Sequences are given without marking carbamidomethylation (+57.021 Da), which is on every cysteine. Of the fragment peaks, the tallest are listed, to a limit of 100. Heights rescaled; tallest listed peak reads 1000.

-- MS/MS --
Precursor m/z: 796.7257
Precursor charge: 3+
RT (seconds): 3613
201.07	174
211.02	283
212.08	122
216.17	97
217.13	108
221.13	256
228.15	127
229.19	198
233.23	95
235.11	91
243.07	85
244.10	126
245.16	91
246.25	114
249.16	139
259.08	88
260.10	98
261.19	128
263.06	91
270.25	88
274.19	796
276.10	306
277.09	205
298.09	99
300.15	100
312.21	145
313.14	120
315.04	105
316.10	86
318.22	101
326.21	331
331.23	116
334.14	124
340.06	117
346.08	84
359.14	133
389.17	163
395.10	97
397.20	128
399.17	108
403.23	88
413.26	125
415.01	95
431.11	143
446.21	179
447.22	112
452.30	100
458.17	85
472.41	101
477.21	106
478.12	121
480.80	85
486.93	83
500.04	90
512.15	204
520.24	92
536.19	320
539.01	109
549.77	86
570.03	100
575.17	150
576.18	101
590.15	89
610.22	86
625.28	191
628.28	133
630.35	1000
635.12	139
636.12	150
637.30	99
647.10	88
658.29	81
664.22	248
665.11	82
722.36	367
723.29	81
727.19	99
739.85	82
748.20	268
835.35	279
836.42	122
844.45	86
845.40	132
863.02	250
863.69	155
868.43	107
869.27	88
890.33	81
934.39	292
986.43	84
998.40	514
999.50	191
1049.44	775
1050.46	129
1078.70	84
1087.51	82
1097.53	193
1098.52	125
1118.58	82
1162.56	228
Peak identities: 246.25 y2 +VK, 359.14 y3 +L, 446.21 y4 +S, 722.36 y6 +FE, 835.35 y7 +L, 998.40 y8 +Y, 1097.53 y9 +V, 863.02 y15^2+, 276.10 b2 +FQ, 478.12 b4 +SD, 664.22 b5 +W, 259.08 b2-NH3, 346.08 b3-NH3, 665.11 b5 isotope, 723.29 y6 isotope, 836.42 y7 isotope, 999.50 y8 isotope, 1098.52 y9 isotope
Top hit: FQSDWPNNSSQVYLFESLVK
Assignment confidence: confident
Mods: none | Chemical formula: C110H158N26O34 | Monoisotopic mass: 2387.1434 Da | Precursor error: +5.0 ppm | Backbone bonds with an ion: 10 of 19 | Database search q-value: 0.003 | Measured neutral mass: 2387.155 Da

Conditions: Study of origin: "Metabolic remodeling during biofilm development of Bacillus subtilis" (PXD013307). The sample material stems from Bacillus subtilis subsp. subtilis NCIB 3610 = ATCC 6051 = DSM 10. The sample: strain: NCIB 3610; material: pellicle biofilm cells; time: 28 h. Digested with trypsin. Fragmentation used: HCD. Fragment tolerance: 0.5 m/z.